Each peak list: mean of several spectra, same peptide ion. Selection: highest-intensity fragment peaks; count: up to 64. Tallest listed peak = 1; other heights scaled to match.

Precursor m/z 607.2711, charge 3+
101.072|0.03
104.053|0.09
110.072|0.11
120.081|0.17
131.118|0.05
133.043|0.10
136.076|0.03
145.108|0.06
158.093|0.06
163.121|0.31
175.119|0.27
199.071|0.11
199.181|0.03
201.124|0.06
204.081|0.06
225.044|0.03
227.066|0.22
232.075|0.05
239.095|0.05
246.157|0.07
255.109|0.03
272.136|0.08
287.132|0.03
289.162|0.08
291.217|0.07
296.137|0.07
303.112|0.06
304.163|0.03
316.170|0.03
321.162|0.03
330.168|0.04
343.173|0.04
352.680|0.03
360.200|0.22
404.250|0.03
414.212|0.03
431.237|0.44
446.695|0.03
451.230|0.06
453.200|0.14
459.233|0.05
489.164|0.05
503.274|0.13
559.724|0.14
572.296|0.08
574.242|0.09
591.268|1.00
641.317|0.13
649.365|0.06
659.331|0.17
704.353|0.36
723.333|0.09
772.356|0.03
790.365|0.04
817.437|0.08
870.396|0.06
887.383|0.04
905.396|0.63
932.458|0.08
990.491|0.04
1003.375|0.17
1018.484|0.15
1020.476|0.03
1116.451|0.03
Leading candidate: (+144.10)-TWAS(+79.97)SMDLLC(+57.02)AANR
Confidence: weak, 60%
Also possible: (+144.10)-TWASS(+79.97)MDLLC(+57.02)AANR (very weak, 35%)
Source protein: Tyrosine-protein phosphatase non-receptor type 13 (Ptpn13, Q64512)
Organism: Mus musculus
Identified fragments for the first candidate: 104.053 immonium M; 133.043 immonium C(cam); 145.108 tag ion; 158.093 y_1-NH3; 175.119 y_1; 204.081 C(+57.02)A-CO internal; 232.075 C(+57.02)A internal; 246.157 b_1; 272.136 y_2-NH3; 289.162 y_2; 296.137 y_5++; 303.112 C(+57.02)AA internal; 343.173 y_3-NH3; 352.680 y_6++; 360.200 y_3; 431.237 y_4; 503.274 b_3; 572.296 b_4-H3PO4; 574.242 y_5-NH3; 591.268 y_5; 659.331 b_5-H3PO4; 704.353 y_6; 790.365 b_6-H3PO4; 817.437 y_7; 905.396 b_7-H3PO4; 932.458 y_8; 1003.375 b_7; 1018.484 b_8-H3PO4; 1116.451 b_8

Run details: Sample: Mus musculus. Dissociation method: HCD.